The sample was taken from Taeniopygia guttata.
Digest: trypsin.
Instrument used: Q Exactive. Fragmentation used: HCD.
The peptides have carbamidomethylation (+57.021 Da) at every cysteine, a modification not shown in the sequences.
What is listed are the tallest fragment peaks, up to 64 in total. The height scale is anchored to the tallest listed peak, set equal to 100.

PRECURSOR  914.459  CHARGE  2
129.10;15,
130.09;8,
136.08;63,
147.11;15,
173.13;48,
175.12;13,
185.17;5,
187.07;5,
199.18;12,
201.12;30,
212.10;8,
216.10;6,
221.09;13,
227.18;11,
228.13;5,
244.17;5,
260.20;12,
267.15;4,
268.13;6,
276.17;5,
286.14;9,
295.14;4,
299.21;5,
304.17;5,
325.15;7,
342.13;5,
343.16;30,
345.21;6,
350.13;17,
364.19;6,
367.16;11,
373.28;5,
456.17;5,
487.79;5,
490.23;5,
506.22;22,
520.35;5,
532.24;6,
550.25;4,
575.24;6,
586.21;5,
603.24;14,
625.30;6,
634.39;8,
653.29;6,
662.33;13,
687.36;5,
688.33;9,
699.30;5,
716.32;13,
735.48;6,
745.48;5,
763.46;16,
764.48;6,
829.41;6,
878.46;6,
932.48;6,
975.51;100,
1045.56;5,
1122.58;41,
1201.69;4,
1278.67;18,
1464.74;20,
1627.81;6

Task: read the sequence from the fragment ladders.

Neutral mass 1826.903 Da (precursor m/z 914.459, 2+).

Beginning at water plus a proton (19.018), read the y ions from the C-terminus:
y1 147.11: +128.09 = K
y2 260.20: +113.09 = L/I
y3 373.28: +113.08 = L/I
y4 520.35: +147.07 = F
y5 634.39: +114.04 = N
y7 878.46: +244.07 = maybe D + E, or M(+15.99) + P; order not shown
y8 975.51: +97.05 = P
y9 1122.58: +147.07 = F
y? 1278.67: +156.09 = maybe R, or G + V; order not shown
y? 1464.74: +186.07 = maybe W, or A + D, or E + G; order not shown
y? 1627.81: +163.07 = Y
The gap from the last y ion to the whole peptide (MH+) is 200.10, which corresponds to maybe L/I + S, or T + V; order not shown

b ladder as read from the N-terminus, with a proton (1.007) as the base:
b2 201.12: +200.11 = maybe L/I + S, or T + V; order not shown
b3 364.19: +163.07 = Y
b? 550.25: +186.06 = maybe W, or A + D, or E + G; order not shown

Putting the steps together: [200.11 Da]Y[186.06 Da][156.09 Da]FP[244.07 Da]NFLLK. This is not a full sequence. Read L as L or I.

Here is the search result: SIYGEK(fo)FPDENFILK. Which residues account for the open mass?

200.11 = SI (calculated 200.116)
186.06 = GE (calculated 186.064)
156.09 = K(fo) (calculated 156.090)
244.07 = DE (calculated 244.070)
Whole peptide: calculated 1826.909 Da, measured 1826.903.

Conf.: probable
Peaks accounted for: {"147.11": "y1", "260.20": "y2", "373.28": "y3", "520.35": "y4", "634.39": "y5", "878.46": "y7", "975.51": "y8", "1122.58": "y9", "1278.67": "y10", "1464.74": "y12", "1627.81": "y13", "201.12": "b2", "364.19": "b3", "550.25": "b5", "129.10": "y1-H2O", "130.09": "y1-NH3", "532.24": "b5-H2O", "688.33": "b6-H2O", "173.13": "a2", "187.07": "GE internal", "199.18": "IL-CO internal", "221.09": "YG internal", "227.18": "IL internal", "268.13": "EK(fo)-H2O internal", "276.17": "K(fo)F-CO internal", "286.14": "EK(fo) internal", "304.17": "K(fo)F internal", "325.15": "GEK(fo)-H2O internal", "342.13": "PDE internal", "343.16": "GEK(fo) internal", "350.13": "YGE internal", "456.17": "PDEN internal", "490.23": "GEK(fo)F internal", "506.22": "YGEK(fo) internal", "603.24": "PDENF internal", "716.32": "PDENFI internal", "136.08": "Y immonium"}